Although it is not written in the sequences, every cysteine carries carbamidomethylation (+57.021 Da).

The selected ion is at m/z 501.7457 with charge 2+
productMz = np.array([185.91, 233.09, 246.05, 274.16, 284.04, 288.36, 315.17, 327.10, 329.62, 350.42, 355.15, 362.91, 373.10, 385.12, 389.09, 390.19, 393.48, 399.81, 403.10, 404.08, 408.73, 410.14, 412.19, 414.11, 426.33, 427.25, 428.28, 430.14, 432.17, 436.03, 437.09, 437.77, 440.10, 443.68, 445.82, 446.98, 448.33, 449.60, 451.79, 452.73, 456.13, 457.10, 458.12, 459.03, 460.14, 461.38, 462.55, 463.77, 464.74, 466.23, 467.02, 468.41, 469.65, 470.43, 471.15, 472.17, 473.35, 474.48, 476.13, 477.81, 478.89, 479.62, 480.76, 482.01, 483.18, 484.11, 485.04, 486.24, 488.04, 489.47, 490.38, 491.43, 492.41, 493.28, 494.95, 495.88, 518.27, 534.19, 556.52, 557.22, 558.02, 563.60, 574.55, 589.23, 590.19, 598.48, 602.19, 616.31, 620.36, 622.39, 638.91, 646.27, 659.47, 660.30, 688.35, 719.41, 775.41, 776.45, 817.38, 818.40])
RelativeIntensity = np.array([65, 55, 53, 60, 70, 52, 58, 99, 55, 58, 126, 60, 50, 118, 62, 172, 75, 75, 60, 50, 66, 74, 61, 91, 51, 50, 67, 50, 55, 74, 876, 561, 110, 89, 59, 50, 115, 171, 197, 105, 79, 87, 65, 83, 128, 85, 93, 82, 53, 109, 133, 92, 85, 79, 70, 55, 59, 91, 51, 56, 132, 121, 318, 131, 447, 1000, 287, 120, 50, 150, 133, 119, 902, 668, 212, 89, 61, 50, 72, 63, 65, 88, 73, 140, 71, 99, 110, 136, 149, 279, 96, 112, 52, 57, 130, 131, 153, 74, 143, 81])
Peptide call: GQEVAEDVR
Confidence in the match: secure
Modified residues: none; Elemental formula: C40H67N13O17; Monoisotopic mass: 1001.4778 Da; Explained intensity: 14%; Observed mass: 1001.477 Da; Residues the ladder does not order: G1-Q2, V8-R9
Ion assignments: 492.41 -> p-H2O++, 817.38 -> y7+, 589.23 -> y5+, 688.35 -> y6+, 414.11 -> b4+, 818.40 -> y7+ iso1, 590.19 -> y5+ iso1, 185.91 -> b2+, 389.09 -> y3+, 518.27 -> y4+, 274.16 -> y2+, 315.17 -> b3+

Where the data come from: The protease used was trypsin. Fragmentation mode: CID. Fragment m/z values are accurate only to about 0.5.